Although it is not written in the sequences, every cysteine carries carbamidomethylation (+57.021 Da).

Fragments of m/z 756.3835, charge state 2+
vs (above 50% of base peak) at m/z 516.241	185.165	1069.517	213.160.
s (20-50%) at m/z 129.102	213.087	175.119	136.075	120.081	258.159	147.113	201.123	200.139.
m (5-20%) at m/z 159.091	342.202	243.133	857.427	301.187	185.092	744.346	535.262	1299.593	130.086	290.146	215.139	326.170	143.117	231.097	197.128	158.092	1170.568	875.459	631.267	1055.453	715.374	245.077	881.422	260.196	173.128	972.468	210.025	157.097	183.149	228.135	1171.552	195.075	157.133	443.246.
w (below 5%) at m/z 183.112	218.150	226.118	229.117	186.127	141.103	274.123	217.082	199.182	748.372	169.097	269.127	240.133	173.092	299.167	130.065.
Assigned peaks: y1 (175.12) | y2 (290.15) | y4 (516.24) | y5 (631.27) | y6 (744.35) | y7 (857.43) | y8 (972.47) | y9 (1069.52) | y9²⁺ (535.26) | y10 (1170.57) | y11 (1299.59) | b2 (213.16) | b3 (342.20) | b4 (443.25) | y1-NH3 (158.09) | a2 (185.17) | internal-PD-CO (185.09) | internal-DL-CO (201.12) | internal-PD (213.09) | internal-LE-CO (215.14) | internal-ED-CO (217.08) | internal-DL (229.12) | internal-ET (231.10) | internal-LE (243.13) | internal-ED (245.08) | internal-PDL (326.17)
Assignment: VLETPDLLDPEDR
Confidence in the match: secure
Modifications: none
Molecular formula: C65H106N16O25
Precursor mass error: +0.6 ppm
Matched intensity: 61%
Backbone bonds with an ion: 10 of 12
Protein match: Uncharacterized protein (PANT1444_LOCUS11771, A0A7S0EQ92)
Position in protein: 193-205
Taxon: Phaeocystis antarctica
Residues whose order the peaks leave open: V1-L2, P10-E11

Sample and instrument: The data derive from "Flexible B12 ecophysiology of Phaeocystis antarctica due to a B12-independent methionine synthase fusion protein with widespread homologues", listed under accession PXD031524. The sample was obtained from Phaeocystis antarctica. Protease used: trypsin. Instrument: Q Exactive.